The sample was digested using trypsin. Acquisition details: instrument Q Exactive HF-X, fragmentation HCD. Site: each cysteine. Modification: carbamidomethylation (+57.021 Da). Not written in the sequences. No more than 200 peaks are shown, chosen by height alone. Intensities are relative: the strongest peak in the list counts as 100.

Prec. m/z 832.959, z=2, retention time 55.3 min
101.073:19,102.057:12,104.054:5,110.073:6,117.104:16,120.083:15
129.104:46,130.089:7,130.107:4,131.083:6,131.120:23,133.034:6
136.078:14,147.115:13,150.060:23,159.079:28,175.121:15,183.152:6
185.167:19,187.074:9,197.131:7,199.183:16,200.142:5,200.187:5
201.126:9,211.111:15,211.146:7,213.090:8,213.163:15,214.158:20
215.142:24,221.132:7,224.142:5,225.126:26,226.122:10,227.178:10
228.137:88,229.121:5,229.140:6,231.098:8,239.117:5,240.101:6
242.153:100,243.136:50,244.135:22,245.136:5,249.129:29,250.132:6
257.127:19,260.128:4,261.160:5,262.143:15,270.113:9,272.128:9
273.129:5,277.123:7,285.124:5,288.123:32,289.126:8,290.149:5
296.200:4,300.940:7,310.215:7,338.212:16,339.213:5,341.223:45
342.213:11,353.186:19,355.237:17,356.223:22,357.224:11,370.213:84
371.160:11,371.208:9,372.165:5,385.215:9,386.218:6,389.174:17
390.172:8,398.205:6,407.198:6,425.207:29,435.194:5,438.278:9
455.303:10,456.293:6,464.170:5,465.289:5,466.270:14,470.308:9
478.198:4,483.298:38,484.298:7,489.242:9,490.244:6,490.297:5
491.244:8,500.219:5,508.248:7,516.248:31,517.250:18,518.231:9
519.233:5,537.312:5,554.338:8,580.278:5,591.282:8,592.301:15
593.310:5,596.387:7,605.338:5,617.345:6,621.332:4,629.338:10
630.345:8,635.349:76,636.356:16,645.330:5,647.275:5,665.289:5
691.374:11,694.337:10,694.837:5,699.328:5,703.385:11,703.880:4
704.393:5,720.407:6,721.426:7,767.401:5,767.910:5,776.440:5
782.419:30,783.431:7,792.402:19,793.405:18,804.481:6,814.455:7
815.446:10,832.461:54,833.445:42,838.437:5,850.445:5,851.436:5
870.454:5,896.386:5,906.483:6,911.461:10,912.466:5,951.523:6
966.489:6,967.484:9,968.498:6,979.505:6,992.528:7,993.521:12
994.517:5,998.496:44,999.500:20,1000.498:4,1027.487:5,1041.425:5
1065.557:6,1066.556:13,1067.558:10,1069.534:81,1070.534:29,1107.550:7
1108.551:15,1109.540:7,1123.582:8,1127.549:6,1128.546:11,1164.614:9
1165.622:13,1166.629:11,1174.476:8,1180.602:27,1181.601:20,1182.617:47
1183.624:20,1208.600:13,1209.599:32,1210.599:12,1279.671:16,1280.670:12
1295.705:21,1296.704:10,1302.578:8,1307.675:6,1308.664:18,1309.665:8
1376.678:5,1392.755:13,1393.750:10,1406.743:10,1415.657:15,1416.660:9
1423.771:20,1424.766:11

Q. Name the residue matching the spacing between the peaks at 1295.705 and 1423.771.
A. The separation is 128.066, consistent with glutamine (Q) at residue mass 128.059.

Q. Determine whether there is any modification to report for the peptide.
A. No modification to report.

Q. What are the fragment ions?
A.
  147.12 y1
  262.14 y2
  425.21 y3
  635.35 y5
  782.42 y6
  911.46 y7
  998.50 y8
  1069.53 y9
  1182.62 y10
  1295.71 y11
  1423.77 y12
  242.15 b2
  370.21 b3
  483.30 b4
  596.39 b5
  129.10 y1-H2O
  130.09 y1-NH3
  244.14 y2-H2O
  407.20 y3-H2O
  491.24 y8-NH3++
  1164.61 y10-H2O
  1406.74 y12-NH3
  703.39 y12-H2O++
  224.14 b2-H2O
  225.13 b2-NH3
  353.19 b3-NH3
  465.29 b4-H2O
  466.27 b4-NH3
  214.16 a2
  455.30 a4
  270.11 int. ASE-H2O
  288.12 int. ASE
  355.24 int. QLI
  435.19 int. ASEF
  489.24 int. PIYD
  101.07 immonium Q
  102.06 immonium E
  120.08 immonium F
  136.08 immonium Y
  130.11 y1-H2O M+1
  245.14 y2-H2O M+1
  289.13 int. ASE M+1
  484.30 b4 M+1
  490.24 int. PIYD M+1
  636.36 y5 M+1
  703.88 y12-H2O++ M+1
  912.47 y7 M+1
  999.50 y8 M+1
  1000.50 y8 M+2
  1070.53 y9 M+1
  1183.62 y10 M+1
  1296.70 y11 M+1
  1424.77 y12 M+1

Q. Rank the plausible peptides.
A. IQQLIASEFPIYDK
Chance of being right: 0.99
Likely also present: ELIVTDSIYLPEDR (2+, m/z 831.94): y1 175.12, b2 243.14, y2 290.15, b3 356.22, y4 516.25, y5 629.34, y6 792.40, y9 1107.55, y10 1208.60